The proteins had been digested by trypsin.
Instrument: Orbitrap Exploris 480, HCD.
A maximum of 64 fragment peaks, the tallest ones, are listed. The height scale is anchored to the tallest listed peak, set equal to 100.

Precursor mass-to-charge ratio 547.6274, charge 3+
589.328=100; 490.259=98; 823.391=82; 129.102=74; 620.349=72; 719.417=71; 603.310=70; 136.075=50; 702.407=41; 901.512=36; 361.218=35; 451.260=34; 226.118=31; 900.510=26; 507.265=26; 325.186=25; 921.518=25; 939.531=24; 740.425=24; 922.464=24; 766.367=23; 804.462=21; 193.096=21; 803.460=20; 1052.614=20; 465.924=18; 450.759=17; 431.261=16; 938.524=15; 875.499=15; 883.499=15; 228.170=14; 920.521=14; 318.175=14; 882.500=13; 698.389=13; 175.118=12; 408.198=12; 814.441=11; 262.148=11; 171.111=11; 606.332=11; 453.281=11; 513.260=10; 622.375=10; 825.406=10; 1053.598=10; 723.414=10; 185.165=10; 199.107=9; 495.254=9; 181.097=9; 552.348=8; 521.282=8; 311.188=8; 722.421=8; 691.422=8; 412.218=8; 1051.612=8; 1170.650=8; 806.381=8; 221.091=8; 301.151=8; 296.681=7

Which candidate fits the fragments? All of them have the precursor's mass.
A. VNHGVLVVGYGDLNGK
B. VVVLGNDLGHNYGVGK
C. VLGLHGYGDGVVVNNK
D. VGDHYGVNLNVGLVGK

Final answer: A, VNHGVLVVGYGDLNGK.

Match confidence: firm
Labelled peaks:
129.102  y1-H2O
136.075  imm Y
301.151  y3-NH3
318.175  y3
408.198  b4
431.261  y4
507.265  b5
603.310  y6
620.349  b6
691.422  a7
719.417  b7
766.367  y7
823.391  y8
875.499  b9
922.464  y9